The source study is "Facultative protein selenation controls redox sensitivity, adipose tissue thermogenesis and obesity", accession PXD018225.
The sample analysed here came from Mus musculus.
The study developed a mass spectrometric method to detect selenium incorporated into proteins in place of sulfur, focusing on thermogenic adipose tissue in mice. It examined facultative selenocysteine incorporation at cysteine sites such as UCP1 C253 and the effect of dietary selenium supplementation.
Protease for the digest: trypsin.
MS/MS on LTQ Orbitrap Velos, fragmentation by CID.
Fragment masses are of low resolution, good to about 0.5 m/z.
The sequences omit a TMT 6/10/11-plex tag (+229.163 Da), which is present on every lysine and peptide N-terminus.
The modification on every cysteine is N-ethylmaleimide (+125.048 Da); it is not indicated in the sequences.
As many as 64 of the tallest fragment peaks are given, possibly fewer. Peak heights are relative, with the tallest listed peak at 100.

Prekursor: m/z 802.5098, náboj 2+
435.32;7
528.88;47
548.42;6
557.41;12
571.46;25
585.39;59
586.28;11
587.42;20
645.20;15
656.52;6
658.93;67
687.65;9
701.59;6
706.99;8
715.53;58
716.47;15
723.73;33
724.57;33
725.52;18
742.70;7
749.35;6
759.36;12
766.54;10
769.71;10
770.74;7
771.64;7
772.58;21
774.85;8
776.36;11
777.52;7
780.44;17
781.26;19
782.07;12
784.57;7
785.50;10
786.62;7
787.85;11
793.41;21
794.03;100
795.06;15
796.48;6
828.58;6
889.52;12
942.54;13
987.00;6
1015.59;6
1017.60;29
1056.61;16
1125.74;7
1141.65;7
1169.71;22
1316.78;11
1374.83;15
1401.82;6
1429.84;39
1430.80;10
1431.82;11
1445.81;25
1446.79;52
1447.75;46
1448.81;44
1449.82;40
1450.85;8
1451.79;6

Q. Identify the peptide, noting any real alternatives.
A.
#1 KQINNIFLR	99%

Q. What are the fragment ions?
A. 658.93 b7++, 585.39 b6++, 715.53 b2, 528.88 b5++, 1429.84 b8, 1017.60 y8, 1169.71 b6, 793.41 p-H2O++, 587.42 b1, 1056.61 b5, 716.47 b2 M+1, 942.54 b4, 759.36 y6-NH3, 889.52 y7, 776.36 y6, 1316.78 b7, 1430.80 b8 M+1, 777.52 y6 M+1, 1141.65 a6, 435.32 y3, 548.42 y4, 828.58 b3, 1401.82 a8

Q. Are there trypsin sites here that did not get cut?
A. 1, located after K1.

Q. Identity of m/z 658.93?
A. m/z 658.93 is b7++: the first 7 residues (KQINNIF), charge 2+.